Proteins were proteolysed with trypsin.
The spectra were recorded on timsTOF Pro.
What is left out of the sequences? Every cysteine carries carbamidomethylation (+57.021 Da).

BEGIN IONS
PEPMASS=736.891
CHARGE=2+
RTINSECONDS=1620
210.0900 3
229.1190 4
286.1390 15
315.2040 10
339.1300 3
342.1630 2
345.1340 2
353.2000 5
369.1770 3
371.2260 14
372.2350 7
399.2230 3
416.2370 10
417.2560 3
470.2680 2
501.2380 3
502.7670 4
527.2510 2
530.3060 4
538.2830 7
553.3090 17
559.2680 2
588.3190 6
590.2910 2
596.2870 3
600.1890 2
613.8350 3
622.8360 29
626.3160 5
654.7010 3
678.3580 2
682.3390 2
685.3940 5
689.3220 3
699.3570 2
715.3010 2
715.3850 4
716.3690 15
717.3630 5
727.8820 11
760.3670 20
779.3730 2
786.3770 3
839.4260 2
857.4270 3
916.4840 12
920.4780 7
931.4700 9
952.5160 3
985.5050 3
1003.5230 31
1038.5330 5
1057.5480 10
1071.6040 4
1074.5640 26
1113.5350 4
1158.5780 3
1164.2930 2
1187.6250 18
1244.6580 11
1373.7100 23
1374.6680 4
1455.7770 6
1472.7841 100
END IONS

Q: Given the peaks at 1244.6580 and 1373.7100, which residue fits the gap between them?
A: Difference 129.0520, in line with glutamate (E) (residue mass 129.0426).

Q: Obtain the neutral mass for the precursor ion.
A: First m/z − 1.00728, then × 2: 1471.767 Da.

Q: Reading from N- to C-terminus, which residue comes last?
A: Lysine (K).

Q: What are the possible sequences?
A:
#1 VEGIASSLYHTPAK (confidence 99%)

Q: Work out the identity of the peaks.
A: b2 at 229.1190, b3 at 286.1390, y3 at 315.2040, b4 at 399.2230, b5 at 470.2680, y5 at 553.3090, y12-H2O(2+) at 613.8350, y12(2+) at 622.8360, b7-H2O at 626.3160, y13-H2O(2+) at 678.3580, y6-NH3 at 699.3570, y6 at 716.3690, parent-H2O(2+) at 727.8820, y8 at 916.4840, b9 at 920.4780, y9-H2O at 985.5050, y9 at 1003.5230, b10 at 1057.5480, y10 at 1074.5640, b11 at 1158.5780, y11 at 1187.6250, y12 at 1244.6580, y13 at 1373.7100, parent at 1472.7841

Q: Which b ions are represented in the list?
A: b2, b3, b4, b5, b9, b10 and b11.

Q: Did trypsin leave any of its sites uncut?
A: There are none.

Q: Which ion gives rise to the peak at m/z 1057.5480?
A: mz=1057.5480; ion=b10; description=the first 10 residues (VEGIASSLYH), charge 1+

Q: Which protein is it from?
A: dTDP-4-dehydrorhamnose reductase (Fjoh_0332, A5FN47), residues 236 to 249.